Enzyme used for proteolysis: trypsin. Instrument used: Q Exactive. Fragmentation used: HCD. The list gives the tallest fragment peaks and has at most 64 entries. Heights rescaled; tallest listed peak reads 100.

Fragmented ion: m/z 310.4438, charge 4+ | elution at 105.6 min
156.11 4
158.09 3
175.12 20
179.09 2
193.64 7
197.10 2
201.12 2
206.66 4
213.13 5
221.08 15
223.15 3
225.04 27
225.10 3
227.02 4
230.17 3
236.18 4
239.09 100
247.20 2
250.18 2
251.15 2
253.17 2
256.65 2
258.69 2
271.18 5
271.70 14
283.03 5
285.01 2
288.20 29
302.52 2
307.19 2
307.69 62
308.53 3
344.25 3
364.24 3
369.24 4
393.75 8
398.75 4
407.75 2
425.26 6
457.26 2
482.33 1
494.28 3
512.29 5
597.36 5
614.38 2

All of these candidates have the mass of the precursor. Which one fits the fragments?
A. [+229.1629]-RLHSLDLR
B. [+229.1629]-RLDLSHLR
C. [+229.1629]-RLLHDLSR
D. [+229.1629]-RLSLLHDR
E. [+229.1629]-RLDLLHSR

B - [+229.1629]-RLDLSHLR. Totals of matched b and y ions: 4 for A, 12 for B, 3 for C, 3 for D and 8 for E.

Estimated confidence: very high
Assigned peaks: b3²⁺ 307.69; y2 288.20; y1 175.12; b1²⁺ 193.64; y3 425.26; b3-NH3 597.36; y2-NH3 271.18; y3²⁺ 213.13; y4 512.29; b5-H2O²⁺ 398.75; y1-NH3 158.09; cleaved tag 230.17; b4²⁺ 364.24; y4-H2O 494.28; SH internal 225.10; HL-CO internal 223.15; b3 614.38; HL internal 251.15; LS internal 201.12; b5²⁺ 407.75; SH-CO internal 197.10; y4²⁺ 256.65; b2²⁺ 250.18; b2-NH3 482.33